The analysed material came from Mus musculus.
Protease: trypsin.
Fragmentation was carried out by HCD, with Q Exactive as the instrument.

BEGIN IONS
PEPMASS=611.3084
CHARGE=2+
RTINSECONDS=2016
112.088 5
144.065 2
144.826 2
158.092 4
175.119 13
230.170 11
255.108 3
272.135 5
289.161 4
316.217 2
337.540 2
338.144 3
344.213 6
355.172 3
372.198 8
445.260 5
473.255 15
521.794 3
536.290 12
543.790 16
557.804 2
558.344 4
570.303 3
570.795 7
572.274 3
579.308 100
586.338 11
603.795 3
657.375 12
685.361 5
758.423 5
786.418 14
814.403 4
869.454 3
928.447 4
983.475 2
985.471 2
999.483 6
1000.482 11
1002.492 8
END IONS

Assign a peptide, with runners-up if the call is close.
[+229.1629]-NEIAEM[+15.9949]NR
ID confidence: 99%

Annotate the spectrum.
579.308 parent-CH4SO++ | 473.255 b2 | 786.418 b5 | 175.119 y1 | 657.375 b4 | 586.338 b3 | 230.170 cleaved tag | 372.198 y3-CH4SO | 344.213 b1 | 758.423 a5 | 445.260 a2 | 685.361 y6-CH4SO | 272.135 y2-NH3 | 112.088 R-NH3 immonium | 158.092 y1-NH3 | 558.344 a3 | 814.403 y7-CH4SO | 289.161 y2 | 869.454 b6-CH4SO | 572.274 y5-CH4SO | 316.217 a1